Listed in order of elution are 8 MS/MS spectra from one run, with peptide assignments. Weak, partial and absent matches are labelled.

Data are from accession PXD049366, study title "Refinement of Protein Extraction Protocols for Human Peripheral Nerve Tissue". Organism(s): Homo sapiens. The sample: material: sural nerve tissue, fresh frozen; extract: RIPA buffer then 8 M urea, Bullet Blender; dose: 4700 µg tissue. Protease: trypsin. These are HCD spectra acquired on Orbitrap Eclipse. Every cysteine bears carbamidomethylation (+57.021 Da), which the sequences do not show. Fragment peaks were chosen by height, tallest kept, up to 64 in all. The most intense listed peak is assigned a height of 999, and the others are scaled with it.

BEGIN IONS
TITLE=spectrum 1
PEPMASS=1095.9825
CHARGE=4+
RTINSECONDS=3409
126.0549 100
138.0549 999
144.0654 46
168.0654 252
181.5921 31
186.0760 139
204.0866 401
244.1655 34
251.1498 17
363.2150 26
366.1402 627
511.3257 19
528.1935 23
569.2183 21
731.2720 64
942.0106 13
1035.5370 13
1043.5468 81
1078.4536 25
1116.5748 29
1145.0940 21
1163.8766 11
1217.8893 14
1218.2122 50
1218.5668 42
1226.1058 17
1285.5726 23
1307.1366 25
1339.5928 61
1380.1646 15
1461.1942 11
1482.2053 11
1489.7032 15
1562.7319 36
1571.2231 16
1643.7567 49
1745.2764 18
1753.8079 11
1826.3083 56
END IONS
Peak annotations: no ion series assigned
Best hit: no reliable match

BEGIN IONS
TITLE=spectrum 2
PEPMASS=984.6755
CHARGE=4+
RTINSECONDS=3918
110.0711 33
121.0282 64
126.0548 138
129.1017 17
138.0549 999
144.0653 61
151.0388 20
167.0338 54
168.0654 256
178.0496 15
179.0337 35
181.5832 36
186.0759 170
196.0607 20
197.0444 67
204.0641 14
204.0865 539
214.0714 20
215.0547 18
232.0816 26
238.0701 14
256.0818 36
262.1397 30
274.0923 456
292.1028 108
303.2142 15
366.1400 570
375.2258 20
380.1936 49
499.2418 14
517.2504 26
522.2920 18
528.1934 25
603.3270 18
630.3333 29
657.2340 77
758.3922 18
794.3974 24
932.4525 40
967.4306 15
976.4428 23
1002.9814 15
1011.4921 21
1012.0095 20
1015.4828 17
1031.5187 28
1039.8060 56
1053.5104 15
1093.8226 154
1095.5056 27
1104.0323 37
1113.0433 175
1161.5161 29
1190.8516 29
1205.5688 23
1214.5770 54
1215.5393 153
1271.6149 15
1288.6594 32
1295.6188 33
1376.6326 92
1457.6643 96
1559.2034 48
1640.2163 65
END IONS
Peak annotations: y2 +DK at 262.1397 | y3 +L at 375.2258 | y4 +F at 522.2920 | y7 +SNA at 794.3974 | b3 +ELH at 380.1936 | b4 +H at 517.2504 | b5 +L at 630.3333 | b6 +Q at 758.3922 | b8 +EQ at 1015.4828 | y1-H2O at 129.1017 | b4-H2O at 499.2418 | HexNAc fragment oxonium at 138.0549 | HexNAc fragment oxonium at 144.0653 | HexNAc-2H2O oxonium at 168.0654 | HexNAc-H2O oxonium at 186.0759 | HexNAc oxonium at 204.0865 | NeuAc-H2O oxonium at 274.0923 | NeuAc oxonium at 292.1028 | HexHexNAc oxonium at 366.1400 | Hex2HexNAc oxonium at 528.1934 | HexHexNAcNeuAc oxonium at 657.2340 | Y0^2 at 1011.4921 | Y1^2 at 1113.0433 | Y2^2 at 1214.5770 | Y3^2 at 1295.6188 | Y4^2 at 1376.6326 | Y5^2 at 1457.6643 | imm(H) at 110.0711
Best hit: ELHHLQEQN[+1913.6770]VSNAFLDK, 90%
Formula: C161H255N31O82 | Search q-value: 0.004

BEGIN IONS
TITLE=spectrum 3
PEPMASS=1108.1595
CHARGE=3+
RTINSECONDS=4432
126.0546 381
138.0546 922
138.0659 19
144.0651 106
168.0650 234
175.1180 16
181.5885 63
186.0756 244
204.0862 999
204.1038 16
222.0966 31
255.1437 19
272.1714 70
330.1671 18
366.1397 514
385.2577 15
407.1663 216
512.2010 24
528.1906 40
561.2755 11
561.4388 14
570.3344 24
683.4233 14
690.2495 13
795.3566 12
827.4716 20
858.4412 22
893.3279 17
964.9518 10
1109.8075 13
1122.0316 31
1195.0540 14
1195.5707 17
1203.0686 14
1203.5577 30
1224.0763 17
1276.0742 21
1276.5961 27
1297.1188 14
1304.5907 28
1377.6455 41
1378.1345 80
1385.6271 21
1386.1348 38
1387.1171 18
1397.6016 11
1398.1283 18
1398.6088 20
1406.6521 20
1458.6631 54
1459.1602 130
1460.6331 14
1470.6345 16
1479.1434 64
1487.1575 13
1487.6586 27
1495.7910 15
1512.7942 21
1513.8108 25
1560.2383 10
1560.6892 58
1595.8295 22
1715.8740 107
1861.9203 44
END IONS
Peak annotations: y1 +R at 175.1180 | y2 +P at 272.1714 | y3 +I at 385.2577 | y5 +AN at 570.3344 | y6 +L at 683.4233 | y8 +GS at 827.4716 | b3 +ITD at 330.1671 | y2-NH3 at 255.1437 | HexNAc fragment oxonium at 138.0546 | HexNAc fragment oxonium at 144.0651 | HexNAc-2H2O oxonium at 168.0650 | HexNAc-H2O oxonium at 186.0756 | HexNAc oxonium at 204.0862 | HexHexNAc oxonium at 366.1397 | HexHexNAcFuc oxonium at 512.2010 | Hex2HexNAc oxonium at 528.1906 | Y1^2 at 858.4412 | Y4^2 at 1122.0316 | Y5^2 at 1203.0686 | Y0 at 1512.7942 | Y1 at 1715.8740 | Y1+Fuc at 1861.9203
Best hit: ITDIEN[+1809.6661]GSLANIPR, 90%
Formula: C134H224N24O72 | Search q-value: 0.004

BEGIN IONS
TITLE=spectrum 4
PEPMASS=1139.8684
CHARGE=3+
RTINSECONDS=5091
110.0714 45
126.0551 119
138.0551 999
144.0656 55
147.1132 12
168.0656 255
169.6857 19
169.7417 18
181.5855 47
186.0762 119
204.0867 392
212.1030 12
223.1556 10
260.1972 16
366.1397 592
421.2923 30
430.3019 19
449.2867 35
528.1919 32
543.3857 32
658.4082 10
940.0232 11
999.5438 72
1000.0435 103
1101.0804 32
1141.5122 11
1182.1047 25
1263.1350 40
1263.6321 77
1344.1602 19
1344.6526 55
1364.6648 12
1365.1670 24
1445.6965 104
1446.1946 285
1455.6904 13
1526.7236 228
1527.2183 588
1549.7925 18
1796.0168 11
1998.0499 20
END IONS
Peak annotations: y1 +K at 147.1132 | y2 +I at 260.1972 | y4 +GL at 430.3019 | y5 +I at 543.3857 | y6 +D at 658.4082 | b4 at 449.2867 | a4 at 421.2923 | HexNAc fragment oxonium at 138.0551 | HexNAc fragment oxonium at 144.0656 | HexNAc-2H2O oxonium at 168.0656 | HexNAc-H2O oxonium at 186.0762 | HexNAc oxonium at 204.0867 | HexHexNAc oxonium at 366.1397 | Hex2HexNAc oxonium at 528.1919 | Y1^2 at 999.5438 | Y2^2 at 1101.0804 | Y3^2 at 1182.1047 | Y4^2 at 1263.1350 | Y5^2 at 1344.1602 | int(PN) at 212.1030 | imm(H) at 110.0714 | Y1^2+i at 1000.0435 | Y4^2+i at 1263.6321 | Y5^2+i at 1344.6526
Best hit: VVLHPN[+1622.5816]YSQVDIGLIK, 90%
Formula: C145H237N25O68 | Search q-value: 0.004

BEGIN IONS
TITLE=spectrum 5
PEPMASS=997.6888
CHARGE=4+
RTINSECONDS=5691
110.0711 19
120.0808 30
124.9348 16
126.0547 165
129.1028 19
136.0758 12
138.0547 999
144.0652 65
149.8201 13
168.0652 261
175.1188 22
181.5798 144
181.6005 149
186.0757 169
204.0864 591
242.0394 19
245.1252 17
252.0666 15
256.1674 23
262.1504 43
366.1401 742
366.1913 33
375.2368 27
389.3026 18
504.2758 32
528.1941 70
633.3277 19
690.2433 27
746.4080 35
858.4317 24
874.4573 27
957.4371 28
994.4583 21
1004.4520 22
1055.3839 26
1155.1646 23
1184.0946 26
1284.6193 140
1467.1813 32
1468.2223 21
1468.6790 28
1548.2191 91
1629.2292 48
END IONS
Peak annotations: y1 +R at 175.1188 | y2 +S at 262.1504 | y3 +I at 375.2368 | y4 +E at 504.2758 | y5 +E at 633.3277 | y6 +L at 746.4080 | y7 +Q at 874.4573 | b3 +AAL at 256.1674 | b9 at 858.4317 | y2-NH3 at 245.1252 | HexNAc fragment oxonium at 138.0547 | HexNAc fragment oxonium at 144.0652 | HexNAc-2H2O oxonium at 168.0652 | HexNAc-H2O oxonium at 186.0757 | HexNAc oxonium at 204.0864 | HexHexNAc oxonium at 366.1401 | Hex2HexNAc oxonium at 528.1941 | Y1^2 at 1284.6193 | Y3^2 at 1467.1813 | Y4^2 at 1548.2191 | Y5^2 at 1629.2292 | imm(F) at 120.0808
Best hit: AALAAFNAQNN[+1622.5816]GSNFQLEEISR, 90%
Formula: C163H259N35O80 | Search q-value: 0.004

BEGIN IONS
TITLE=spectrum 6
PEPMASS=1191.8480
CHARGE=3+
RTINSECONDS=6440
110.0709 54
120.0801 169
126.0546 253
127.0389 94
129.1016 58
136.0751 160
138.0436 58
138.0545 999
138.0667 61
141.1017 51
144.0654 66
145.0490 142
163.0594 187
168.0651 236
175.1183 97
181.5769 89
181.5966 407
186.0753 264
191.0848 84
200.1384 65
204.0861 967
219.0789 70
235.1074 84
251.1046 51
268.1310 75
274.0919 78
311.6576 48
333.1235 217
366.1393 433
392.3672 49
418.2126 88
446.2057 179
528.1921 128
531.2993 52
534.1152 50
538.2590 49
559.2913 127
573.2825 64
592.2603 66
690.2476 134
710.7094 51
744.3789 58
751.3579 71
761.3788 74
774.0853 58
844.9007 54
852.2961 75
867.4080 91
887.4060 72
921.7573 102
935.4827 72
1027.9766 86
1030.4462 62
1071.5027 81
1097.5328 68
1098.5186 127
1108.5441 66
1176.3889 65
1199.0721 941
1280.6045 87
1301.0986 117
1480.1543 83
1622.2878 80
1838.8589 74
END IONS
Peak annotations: y1 +R at 175.1183 | y10^2 at 573.2825 | b2 +SM at 219.0789 | b3 +N at 333.1235 | b4 +L at 446.2057 | b5 +I at 559.2913 | b7 +GQ at 744.3789 | a2 at 191.0848 | a4 at 418.2126 | a5 at 531.2993 | HexNAc fragment oxonium at 138.0545 | HexNAc fragment oxonium at 144.0654 | HexNAc-2H2O oxonium at 168.0651 | HexNAc-H2O oxonium at 186.0753 | HexNAc oxonium at 204.0861 | HexHexNAc oxonium at 366.1393 | Hex2HexNAc oxonium at 528.1921 | Y2^3 at 867.4080 | Y0^2 at 1097.5328 | Y1^2 at 1199.0721 | int(FS) at 235.1074 | int(SY) at 251.1046 | imm(F) at 120.0801 | imm(Y) at 136.0751
Best hit: SMNLIGQGTFSYYAISN[+1378.4757]ATR as its M+1 isotope, 90%
Formula: C148H234N28O71S | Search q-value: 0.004

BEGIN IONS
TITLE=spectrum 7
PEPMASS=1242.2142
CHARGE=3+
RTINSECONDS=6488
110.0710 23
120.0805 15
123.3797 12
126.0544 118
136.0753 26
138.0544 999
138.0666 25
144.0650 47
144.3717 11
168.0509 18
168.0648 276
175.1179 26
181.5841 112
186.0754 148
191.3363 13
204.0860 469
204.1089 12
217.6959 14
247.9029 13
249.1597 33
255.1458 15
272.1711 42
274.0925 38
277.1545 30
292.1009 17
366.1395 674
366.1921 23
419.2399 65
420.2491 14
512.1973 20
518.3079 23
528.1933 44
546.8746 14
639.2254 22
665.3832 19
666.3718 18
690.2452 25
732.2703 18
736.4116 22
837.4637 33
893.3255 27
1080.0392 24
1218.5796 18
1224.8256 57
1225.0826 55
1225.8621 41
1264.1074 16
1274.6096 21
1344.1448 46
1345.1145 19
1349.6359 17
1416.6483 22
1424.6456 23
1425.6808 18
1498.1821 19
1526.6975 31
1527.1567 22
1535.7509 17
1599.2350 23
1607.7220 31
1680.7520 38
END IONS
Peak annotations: y1 +R at 175.1179 | y2 +P at 272.1711 | y3 +F at 419.2399 | y4 +V at 518.3079 | y5 +F at 665.3832 | y6 +A at 736.4116 | y7 +T at 837.4637 | b2 +IY at 277.1545 | y2-NH3 at 255.1458 | a2 at 249.1597 | HexNAc fragment oxonium at 138.0544 | HexNAc fragment oxonium at 144.0650 | HexNAc-2H2O oxonium at 168.0648 | HexNAc-H2O oxonium at 186.0754 | HexNAc oxonium at 204.0860 | HexHexNAc oxonium at 366.1395 | HexHexNAcFuc oxonium at 512.1973 | Hex2HexNAc oxonium at 528.1933 | Y1^2 at 1080.0392 | Y5^2 at 1424.6456 | imm(F) at 120.0805 | imm(Y) at 136.0753
Best hit: IYVLDGTQNDTAFVFPR, glycosylated (about 1769 Da of glycan, composition uncertain), 90%

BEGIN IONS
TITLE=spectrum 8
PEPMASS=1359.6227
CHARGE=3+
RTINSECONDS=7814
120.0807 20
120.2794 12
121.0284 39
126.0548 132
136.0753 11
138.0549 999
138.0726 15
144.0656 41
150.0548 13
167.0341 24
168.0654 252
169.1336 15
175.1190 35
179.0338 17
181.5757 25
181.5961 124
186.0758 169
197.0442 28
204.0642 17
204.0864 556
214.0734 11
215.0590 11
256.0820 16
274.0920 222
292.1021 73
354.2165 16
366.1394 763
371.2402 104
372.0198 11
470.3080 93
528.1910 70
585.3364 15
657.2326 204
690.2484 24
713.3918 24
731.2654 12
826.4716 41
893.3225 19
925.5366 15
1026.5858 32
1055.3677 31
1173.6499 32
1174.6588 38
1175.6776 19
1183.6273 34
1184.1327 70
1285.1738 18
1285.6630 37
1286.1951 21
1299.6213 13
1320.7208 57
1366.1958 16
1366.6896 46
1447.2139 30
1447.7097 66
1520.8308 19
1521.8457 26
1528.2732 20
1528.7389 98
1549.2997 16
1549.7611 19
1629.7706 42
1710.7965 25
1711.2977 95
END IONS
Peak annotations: y1 +R at 175.1190 | y3 +PV at 371.2402 | y4 +V at 470.3080 | y5 +D at 585.3364 | y6 +Q at 713.3918 | y7 +L at 826.4716 | y8 +V at 925.5366 | y9 +T at 1026.5858 | y10 +F at 1173.6499 | y11 +F at 1320.7208 | y13 +SL at 1520.8308 | y3-NH3 at 354.2165 | HexNAc fragment oxonium at 138.0549 | HexNAc fragment oxonium at 144.0656 | HexNAc-2H2O oxonium at 168.0654 | HexNAc-H2O oxonium at 186.0758 | HexNAc oxonium at 204.0864 | NeuAc-H2O oxonium at 274.0920 | NeuAc oxonium at 292.1021 | HexHexNAc oxonium at 366.1394 | Hex2HexNAc oxonium at 528.1910 | HexHexNAcNeuAc oxonium at 657.2326 | Y1^2 at 1183.6273 | Y2^2 at 1285.1738 | Y3^2 at 1366.1958 | Y4^2 at 1447.2139 | imm(F) at 120.0807 | y10+i at 1174.6588 | Y1^2+i at 1184.1327 | Y3^2+i at 1366.6896 | Y4^2+i at 1447.7097 | y13+i at 1521.8457
Best hit: VSN[+1913.6770]QTLSLFFTVLQDVPVR, 90%
Formula: C172H278N30O82 | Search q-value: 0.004